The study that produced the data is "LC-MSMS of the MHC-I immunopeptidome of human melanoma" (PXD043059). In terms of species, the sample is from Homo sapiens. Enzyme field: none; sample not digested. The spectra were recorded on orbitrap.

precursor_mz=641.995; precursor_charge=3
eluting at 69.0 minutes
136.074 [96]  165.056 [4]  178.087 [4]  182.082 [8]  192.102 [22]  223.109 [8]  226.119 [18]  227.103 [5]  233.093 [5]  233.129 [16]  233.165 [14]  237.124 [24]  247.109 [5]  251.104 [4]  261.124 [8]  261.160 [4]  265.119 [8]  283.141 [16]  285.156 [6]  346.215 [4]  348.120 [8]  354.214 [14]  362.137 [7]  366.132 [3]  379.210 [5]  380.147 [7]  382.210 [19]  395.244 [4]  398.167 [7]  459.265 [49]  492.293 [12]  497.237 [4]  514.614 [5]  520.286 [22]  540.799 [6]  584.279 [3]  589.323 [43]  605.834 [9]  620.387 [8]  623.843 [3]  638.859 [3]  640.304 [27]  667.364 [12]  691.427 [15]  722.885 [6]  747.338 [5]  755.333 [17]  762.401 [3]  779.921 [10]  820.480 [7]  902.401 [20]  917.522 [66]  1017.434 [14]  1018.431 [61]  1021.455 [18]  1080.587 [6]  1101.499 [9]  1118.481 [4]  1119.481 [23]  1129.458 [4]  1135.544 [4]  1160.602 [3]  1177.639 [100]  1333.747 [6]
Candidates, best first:
- YSDPQGVPYPEAKIGRF (99%)
Molecular formula: C89H130N22O26
Calculated mass: 1922.9527 Da
Explained intensity: 63%
Cleavages seen: 12 of 16
From protein: Heat shock protein 105 kDa (HSPH1, Q92598)
Position in protein: 446-462
Protein's organism: Homo sapiens
Observed mass: 1922.963 Da
Explained peaks: 136.074 [imm Y]; 223.109 [a(2)]; 226.119 [int(PQ)]; 227.103 [int(PE)]; 233.093 [b(2)-H2O]; 233.129 [int(PY-CO)]; 251.104 [b(2)]; 261.124 [int(PY)]; 283.141 [int(PQG)]; 285.156 [int(QGV)]; 346.215 [y(6)^2]; 348.120 [b(3)-H2O]; 366.132 [b(3)]; 379.210 [y(3)]; 382.210 [int(PQGV)]; 398.167 [int(DPQG)]; 459.265 [y(8)^2]; 492.293 [y(4)]; 520.286 [y(14)^3]; 540.799 [y(9)^2]; 589.323 [y(10)^2]; 620.387 [y(5)]; 638.859 [y(11)^2]; 667.364 [y(12)^2]; 691.427 [y(6)]; 722.885 [y(13)-NH3^2]; 747.338 [b(7)]; 779.921 [y(14)^2]; 820.480 [y(7)]; 917.522 [y(8)]; 1080.587 [y(9)]; 1160.602 [y(10)-NH3]; 1177.639 [y(10)]; 1333.747 [y(12)]